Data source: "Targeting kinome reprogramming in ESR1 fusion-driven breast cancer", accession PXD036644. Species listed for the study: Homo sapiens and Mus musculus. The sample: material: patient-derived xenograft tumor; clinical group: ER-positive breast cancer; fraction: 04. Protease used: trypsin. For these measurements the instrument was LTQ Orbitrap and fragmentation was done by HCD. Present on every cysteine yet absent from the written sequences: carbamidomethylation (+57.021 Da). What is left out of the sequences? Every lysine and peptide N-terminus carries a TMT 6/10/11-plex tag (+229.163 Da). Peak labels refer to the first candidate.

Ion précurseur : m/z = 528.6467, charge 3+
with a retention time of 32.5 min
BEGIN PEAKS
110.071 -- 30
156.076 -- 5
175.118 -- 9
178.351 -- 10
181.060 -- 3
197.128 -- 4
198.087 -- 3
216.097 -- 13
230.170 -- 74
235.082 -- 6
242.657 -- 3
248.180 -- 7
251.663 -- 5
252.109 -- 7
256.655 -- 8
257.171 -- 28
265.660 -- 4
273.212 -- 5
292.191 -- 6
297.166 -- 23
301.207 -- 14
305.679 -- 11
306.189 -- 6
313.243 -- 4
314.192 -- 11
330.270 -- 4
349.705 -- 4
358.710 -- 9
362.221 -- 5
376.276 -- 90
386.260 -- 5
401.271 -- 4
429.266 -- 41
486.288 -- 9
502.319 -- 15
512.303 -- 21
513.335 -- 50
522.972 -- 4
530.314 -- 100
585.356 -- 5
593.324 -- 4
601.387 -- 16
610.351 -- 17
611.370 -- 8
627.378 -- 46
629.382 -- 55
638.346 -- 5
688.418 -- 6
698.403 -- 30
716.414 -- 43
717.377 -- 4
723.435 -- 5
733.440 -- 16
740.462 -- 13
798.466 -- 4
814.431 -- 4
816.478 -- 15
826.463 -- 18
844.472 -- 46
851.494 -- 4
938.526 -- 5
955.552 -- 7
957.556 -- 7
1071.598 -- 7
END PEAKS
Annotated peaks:
376.28  y1
513.34  y2
257.17  y2++
627.38  y3
314.19  y3++
740.46  y4
955.55  y6
301.21  b1
429.27  b2
530.31  b3
629.38  b4
716.41  b5
844.47  b6
957.56  b7
1071.60  b8
610.35  y3-NH3
305.68  y3-NH3++
723.44  y4-NH3
362.22  y4-NH3++
851.49  y5-NH3
938.53  y6-NH3
512.30  b3-H2O
611.37  b4-H2O
698.40  b5-H2O
826.46  b6-H2O
273.21  a1
401.27  a2
502.32  a3
601.39  a4
688.42  a5
816.48  a6
522.97  prec-NH3+++
198.09  SQ-H2O internal
216.10  SQ internal
252.11  NH internal
110.07  immonium H
230.17  whole tag
Proposed peptide: AQTVSQINHK, 99%
Modified residues: only the fixed ones
Molecular formula: C63[13C]8H120N18[15N]2O20
Precursor mass error: -0.9 ppm
Matched intensity: 83%
Neutral mass: 1582.918 Da
Residues whose order the peaks leave open: none